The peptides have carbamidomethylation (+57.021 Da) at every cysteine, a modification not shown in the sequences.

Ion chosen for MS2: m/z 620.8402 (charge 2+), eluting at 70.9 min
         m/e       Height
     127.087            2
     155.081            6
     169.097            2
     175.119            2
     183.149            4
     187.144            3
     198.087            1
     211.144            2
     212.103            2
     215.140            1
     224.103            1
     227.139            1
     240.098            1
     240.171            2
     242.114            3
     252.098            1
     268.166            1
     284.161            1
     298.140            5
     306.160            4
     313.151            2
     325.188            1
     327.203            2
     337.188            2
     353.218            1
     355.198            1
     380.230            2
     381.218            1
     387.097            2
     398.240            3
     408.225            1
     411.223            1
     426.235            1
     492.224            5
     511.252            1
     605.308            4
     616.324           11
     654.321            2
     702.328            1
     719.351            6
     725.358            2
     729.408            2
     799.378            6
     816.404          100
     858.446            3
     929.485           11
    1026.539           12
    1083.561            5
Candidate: TLPAEIPAAAMR (0.99)
Chemical formula: C54H93N15O16S
Precursor mass error: +1.1 ppm
Share of listed intensity explained: 23%
Bonds covered: 7 of 11
Neutral mass: 1239.666 Da
Order not fixed by the main ion series: T1-L2, P7-A10
Peak annotations: 175.119 y1 +R, 306.160 y2 +M, 616.324 y6, 729.408 y7 +I, 858.446 y8 +E, 929.485 y9 +A, 1026.539 y10 +P, 215.140 b2 +TL, 187.144 a2, 298.140 int. PAE, 353.218 int. IPAA, 411.223 int. LPAE
Probable co-eluting peptide: ASGPLPNLGEMR (2+), giving 313.151 b4, 426.235 b5, 492.224 y4, 605.308 y5, 719.351 y6, 816.404 y7, 1083.561 y10

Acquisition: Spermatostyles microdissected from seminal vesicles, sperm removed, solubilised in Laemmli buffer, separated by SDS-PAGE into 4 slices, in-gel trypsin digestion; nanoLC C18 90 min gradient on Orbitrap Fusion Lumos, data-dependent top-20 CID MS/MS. Experimental condition: organism: Cuerna striata; material: spermatostyles (pooled from several males); extract: SDS-PAGE gel slice, in-gel tryptic digest; fraction: gel slice 2. Proteolysis was carried out with trypsin. Which instrument? Orbitrap Fusion Lumos.